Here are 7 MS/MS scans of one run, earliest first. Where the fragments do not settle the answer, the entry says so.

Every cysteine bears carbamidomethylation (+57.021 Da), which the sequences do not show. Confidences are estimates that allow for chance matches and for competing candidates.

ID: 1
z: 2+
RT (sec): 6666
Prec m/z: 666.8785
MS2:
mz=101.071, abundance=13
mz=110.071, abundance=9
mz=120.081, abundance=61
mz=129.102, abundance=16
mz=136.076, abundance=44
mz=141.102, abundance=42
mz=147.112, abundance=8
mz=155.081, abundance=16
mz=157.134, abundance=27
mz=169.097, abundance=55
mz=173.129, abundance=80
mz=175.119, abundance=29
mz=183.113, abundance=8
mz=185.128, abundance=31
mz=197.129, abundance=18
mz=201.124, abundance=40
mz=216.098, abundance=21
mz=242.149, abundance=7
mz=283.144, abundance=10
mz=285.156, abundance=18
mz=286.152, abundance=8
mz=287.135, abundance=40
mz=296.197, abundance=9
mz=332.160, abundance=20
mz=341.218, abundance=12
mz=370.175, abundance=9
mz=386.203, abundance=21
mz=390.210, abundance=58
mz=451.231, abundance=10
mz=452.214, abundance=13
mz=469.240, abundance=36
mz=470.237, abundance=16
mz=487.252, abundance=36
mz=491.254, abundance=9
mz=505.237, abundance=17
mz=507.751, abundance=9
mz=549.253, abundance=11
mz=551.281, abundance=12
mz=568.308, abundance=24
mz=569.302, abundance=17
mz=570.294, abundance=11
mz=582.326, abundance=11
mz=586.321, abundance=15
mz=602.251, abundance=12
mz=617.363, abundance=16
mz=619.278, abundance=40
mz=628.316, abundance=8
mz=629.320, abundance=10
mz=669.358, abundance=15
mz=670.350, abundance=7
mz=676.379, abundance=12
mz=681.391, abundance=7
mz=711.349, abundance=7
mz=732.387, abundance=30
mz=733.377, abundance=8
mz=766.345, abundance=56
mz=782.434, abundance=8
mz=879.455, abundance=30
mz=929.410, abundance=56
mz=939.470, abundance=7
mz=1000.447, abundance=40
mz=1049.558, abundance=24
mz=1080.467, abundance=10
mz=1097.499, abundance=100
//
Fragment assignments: 147.11 y1 | 617.36 y6 | 732.39 y7 | 879.46 y8 | 1049.56 y10 | 185.13 b2 | 341.22 b4 | 129.10 y1-H2O | 157.13 a2 | 101.07 imm Q | 120.08 imm F
Leading candidate: ALVGLFN(+0.98)GQTALK (0.90)
Precursor mass error: -1.8 ppm; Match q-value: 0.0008

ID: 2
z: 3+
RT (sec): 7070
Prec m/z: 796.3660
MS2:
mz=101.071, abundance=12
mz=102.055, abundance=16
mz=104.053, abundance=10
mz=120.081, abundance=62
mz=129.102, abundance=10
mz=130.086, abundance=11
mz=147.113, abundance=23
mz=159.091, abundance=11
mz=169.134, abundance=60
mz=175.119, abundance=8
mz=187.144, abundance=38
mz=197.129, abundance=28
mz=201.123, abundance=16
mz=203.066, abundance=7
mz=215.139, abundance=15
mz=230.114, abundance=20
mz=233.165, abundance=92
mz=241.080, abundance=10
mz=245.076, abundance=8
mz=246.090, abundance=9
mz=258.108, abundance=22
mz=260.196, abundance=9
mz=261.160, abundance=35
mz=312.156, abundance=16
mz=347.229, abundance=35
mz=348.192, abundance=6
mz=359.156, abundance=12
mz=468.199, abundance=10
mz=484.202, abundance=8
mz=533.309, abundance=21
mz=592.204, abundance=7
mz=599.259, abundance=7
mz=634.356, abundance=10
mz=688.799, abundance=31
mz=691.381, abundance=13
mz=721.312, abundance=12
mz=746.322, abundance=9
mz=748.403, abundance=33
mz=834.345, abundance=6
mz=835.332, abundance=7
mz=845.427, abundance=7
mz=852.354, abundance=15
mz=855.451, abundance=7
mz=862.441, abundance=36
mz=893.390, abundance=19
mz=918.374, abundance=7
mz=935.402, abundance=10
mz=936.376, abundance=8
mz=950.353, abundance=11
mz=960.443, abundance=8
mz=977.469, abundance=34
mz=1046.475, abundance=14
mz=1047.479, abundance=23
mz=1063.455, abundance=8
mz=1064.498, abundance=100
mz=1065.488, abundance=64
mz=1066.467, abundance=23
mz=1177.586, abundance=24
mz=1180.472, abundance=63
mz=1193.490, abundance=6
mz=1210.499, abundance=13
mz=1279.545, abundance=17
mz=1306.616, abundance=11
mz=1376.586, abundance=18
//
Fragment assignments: -
Leading candidate: no peptide assigned

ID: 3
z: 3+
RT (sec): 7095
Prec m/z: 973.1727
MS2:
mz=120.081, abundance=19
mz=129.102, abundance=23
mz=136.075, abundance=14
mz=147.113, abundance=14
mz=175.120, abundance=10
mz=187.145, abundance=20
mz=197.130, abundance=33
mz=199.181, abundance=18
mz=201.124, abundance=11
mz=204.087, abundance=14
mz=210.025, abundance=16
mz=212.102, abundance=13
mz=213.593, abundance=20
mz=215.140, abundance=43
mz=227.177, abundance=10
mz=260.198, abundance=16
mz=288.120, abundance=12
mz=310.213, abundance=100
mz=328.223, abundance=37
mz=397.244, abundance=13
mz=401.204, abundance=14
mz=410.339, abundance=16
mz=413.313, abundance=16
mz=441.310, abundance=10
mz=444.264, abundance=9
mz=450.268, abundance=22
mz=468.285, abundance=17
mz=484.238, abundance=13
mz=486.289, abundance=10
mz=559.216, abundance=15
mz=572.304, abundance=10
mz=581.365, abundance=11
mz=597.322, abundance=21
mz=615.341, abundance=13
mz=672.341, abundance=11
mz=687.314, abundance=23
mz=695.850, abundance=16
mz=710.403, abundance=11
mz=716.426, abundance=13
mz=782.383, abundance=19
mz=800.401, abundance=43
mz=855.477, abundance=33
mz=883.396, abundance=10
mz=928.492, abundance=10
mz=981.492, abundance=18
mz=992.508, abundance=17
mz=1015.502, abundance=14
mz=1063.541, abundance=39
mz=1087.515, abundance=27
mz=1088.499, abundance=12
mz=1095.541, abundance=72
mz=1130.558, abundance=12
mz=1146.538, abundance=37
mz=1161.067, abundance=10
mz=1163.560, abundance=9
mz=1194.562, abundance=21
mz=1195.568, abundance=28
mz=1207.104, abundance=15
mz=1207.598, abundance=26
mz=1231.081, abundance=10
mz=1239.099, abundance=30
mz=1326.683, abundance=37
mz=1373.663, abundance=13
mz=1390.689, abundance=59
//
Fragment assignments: 147.11 y1 | 260.20 y2 | 187.15 y3^2+ | 1163.56 y11 | 215.14 b2 | 328.22 b3 | 441.31 b4 | 855.48 b8 | 129.10 y1-H2O | 1146.54 y11-NH3 | 197.13 b2-H2O | 310.21 b3-H2O | 413.31 a4 | 397.24 internal LPVS | 559.22 internal PMSAGD
Leading candidate: LTLLSTEPMSAGDKLPVSDMEAAAN(+0.98)IIK picked at isotope +1 (0.75) / LTLLSTEPMSAGDKLPVSDMEAAANIIK picked at isotope +2 (0.05)

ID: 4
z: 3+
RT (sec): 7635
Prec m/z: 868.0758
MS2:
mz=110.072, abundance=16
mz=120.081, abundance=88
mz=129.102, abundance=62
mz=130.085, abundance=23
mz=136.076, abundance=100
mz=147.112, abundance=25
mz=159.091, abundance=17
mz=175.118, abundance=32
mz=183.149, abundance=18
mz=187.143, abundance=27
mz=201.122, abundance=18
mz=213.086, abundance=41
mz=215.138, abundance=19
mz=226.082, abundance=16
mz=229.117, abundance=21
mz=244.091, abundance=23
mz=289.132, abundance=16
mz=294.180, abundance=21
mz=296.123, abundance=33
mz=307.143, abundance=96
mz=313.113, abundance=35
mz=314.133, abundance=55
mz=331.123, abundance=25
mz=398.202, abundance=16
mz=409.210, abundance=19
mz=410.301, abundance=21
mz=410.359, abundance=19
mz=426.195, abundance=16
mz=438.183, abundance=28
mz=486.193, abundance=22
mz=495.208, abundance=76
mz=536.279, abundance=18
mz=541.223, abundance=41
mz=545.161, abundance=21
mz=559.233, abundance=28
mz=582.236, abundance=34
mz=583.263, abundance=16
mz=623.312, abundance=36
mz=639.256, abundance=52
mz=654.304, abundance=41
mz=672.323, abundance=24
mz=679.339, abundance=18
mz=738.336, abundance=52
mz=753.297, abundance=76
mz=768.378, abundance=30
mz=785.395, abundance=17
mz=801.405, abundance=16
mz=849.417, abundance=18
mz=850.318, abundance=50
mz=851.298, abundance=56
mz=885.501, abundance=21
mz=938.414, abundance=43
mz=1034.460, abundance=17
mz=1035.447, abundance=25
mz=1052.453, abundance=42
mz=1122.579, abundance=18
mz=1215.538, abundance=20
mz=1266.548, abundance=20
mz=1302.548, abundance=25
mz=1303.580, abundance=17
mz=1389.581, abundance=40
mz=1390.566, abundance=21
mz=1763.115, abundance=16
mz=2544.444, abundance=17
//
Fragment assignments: 147.11 y1 | 294.18 y2 | 536.28 y4 | 623.31 y5 | 738.34 y6 | 938.41 y8 | 1052.45 y9 | 1215.54 y10 | 1302.55 y11 | 1389.58 y12 | 244.09 b2 | 331.12 b3 | 559.23 b5 | 672.32 b6 | 785.40 b7 | 129.10 y1-H2O | 130.09 y1-NH3 | 1034.46 y9-H2O | 1035.45 y9-NH3 | 226.08 b2-H2O | 313.11 b3-H2O | 426.20 b4-H2O | 541.22 b5-H2O | 654.30 b6-H2O | 768.38 b7-NH3 | 187.14 internal TI-CO | 201.12 internal SI | 213.09 internal PD | 215.14 internal TI | 229.12 internal ID | 296.12 internal PDT-H2O | 314.13 internal PDT | 120.08 imm F | 136.08 imm Y
Leading candidate: ENSIDILPDTISSYNAEDSNQFK picked at isotope +2 (0.99)
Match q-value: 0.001

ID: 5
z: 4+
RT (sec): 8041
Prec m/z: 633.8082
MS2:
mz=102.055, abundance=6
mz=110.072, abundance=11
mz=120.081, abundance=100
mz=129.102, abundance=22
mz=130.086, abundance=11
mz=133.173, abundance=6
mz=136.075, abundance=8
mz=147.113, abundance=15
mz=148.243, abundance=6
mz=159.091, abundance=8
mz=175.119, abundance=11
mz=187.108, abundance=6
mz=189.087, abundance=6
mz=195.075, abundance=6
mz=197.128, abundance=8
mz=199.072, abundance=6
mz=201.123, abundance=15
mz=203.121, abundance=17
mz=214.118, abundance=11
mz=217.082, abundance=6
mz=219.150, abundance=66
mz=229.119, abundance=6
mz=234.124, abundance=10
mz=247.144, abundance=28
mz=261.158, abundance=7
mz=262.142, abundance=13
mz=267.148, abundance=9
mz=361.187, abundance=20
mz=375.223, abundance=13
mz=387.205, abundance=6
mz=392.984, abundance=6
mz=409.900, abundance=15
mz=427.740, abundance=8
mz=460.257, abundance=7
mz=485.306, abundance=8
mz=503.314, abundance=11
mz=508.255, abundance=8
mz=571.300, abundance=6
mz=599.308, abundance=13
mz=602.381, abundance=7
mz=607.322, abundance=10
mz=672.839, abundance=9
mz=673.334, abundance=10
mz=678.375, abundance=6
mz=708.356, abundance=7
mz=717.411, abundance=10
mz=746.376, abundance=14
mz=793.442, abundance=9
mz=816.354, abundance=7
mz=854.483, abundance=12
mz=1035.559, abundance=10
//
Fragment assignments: 147.11 y1 | 262.14 y2 | 375.22 y3 | 503.31 y4 | 602.38 y5 | 717.41 y6 | 854.48 y7 | 427.74 y7^2+ | 599.31 y10^2+ | 672.84 y11^2+ | 746.38 y12^2+ | 247.14 b2 | 129.10 y1-H2O | 130.09 y1-NH3 | 485.31 y4-H2O | 219.15 a2 | 189.09 internal SE-CO | 199.07 internal SE-H2O | 201.12 internal LN(+0.98)-CO | 217.08 internal SE | 229.12 internal LN(+0.98) | 261.16 internal FL | 102.06 imm E | 110.07 imm H | 120.08 imm F | 673.33 y11^2+ M+1
Leading candidate: VFLN(+0.98)FASEMFFDDLHDVKLDK picked at isotope +1 (0.85) / VFLNFASEMFFDDLHDVKLDK picked at isotope +2 (0.05)

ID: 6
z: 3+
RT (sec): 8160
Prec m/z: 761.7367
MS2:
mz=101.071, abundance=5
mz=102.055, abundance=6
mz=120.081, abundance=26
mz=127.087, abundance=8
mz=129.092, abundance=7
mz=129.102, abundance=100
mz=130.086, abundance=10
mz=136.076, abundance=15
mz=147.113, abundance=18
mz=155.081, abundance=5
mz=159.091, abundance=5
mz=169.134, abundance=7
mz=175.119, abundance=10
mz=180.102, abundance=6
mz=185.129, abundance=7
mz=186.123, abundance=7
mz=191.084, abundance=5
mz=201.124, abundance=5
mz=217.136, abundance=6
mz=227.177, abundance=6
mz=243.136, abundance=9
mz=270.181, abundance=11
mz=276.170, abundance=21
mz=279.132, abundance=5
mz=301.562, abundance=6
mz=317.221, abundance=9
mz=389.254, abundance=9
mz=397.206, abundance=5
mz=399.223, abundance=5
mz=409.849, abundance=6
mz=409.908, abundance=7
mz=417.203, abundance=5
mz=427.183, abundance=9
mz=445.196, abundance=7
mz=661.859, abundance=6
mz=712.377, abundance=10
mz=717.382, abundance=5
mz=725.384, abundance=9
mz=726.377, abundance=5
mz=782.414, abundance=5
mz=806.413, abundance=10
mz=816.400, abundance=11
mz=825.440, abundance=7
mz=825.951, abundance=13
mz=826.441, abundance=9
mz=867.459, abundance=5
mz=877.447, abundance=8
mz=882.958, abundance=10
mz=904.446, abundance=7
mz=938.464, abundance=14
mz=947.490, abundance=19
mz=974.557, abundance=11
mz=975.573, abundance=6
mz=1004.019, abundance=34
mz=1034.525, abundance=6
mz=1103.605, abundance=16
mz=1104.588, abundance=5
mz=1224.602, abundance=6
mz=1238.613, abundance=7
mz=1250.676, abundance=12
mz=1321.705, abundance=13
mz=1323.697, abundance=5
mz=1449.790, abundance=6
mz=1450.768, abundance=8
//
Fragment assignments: 147.11 y1 | 317.22 y3 | 974.56 y9 | 1103.61 y10 | 1250.68 y11 | 1321.71 y12 | 1449.79 y13 | 725.38 y13^2+ | 825.44 y15^2+ | 882.96 y16^2+ | 947.49 y17^2+ | 1004.02 y18^2+ | 712.38 y19^3+ | 276.17 b2 | 389.25 b3 | 129.10 y1-H2O | 130.09 y1-NH3 | 243.14 y5-H2O^2+ | 938.46 y17-H2O^2+ | 186.12 b3-H2O^2+ | 816.40 b7-NH3 | 201.12 internal SI | 101.07 imm Q | 102.06 imm E | 120.08 imm F
Leading candidate: FKLEDSIQAFETTLRGEGIK picked at isotope +1 (0.99)
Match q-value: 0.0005

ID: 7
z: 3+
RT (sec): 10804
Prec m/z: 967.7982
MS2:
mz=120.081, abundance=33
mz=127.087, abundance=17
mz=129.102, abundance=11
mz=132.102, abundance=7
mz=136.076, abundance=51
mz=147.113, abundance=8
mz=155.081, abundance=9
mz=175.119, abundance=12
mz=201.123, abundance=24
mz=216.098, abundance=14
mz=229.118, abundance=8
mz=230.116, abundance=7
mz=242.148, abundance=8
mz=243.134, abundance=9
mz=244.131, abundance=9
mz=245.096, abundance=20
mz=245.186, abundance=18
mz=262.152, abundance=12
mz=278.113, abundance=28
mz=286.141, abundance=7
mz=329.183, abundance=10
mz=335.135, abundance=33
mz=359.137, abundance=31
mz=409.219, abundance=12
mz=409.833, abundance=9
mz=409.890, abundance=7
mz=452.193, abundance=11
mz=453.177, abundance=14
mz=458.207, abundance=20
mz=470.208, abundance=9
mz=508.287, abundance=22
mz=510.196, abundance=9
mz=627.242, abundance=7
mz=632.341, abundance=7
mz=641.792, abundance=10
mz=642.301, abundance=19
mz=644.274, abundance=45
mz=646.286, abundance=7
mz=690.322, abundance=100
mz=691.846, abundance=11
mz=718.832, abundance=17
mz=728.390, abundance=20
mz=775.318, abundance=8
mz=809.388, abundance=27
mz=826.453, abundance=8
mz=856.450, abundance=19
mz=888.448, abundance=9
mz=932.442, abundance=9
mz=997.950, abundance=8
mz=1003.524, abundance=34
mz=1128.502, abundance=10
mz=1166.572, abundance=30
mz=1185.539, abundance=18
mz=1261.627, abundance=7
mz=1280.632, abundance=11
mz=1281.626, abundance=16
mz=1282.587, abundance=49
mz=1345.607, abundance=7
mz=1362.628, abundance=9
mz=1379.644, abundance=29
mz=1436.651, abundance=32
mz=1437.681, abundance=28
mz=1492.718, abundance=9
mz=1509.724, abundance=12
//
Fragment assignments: 132.10 y1 | 245.19 y2 | 888.45 y8 | 728.39 b6 | 856.45 b7 | 1003.52 b8 | 1166.57 b9 | 1280.63 b10 | 1509.72 b12 | 1128.50 b18^2+ | 1185.54 b19^2+ | 1492.72 b12-NH3 | 932.44 b15-NH3^2+ | 997.95 b16-NH3^2+ | 286.14 internal VAD | 359.14 internal PM(+15.99)N | 458.21 internal PM(+15.99)NV | 644.27 internal PM(+15.99)NVAD | 120.08 imm F | 136.08 imm Y | 1281.63 b10 M+1
Leading candidate: TLRDIEQFYNTQIEEMPM(+15.99)NVADLI picked at isotope +2 (0.75) / TLRDIEQFYNTQIEEMP(+15.99)MNVADLI picked at isotope +2 (0.10)

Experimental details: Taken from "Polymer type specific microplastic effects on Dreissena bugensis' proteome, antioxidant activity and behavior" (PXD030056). Sample: Dreissena rostriformis bugensis. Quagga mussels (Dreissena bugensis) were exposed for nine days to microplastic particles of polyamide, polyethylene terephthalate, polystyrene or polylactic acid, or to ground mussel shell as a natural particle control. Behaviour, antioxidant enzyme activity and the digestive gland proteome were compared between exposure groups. Conditions of this sample: material: digestive gland. enzyme=trypsin. What were the spectra measured on? Q Exactive HF-X.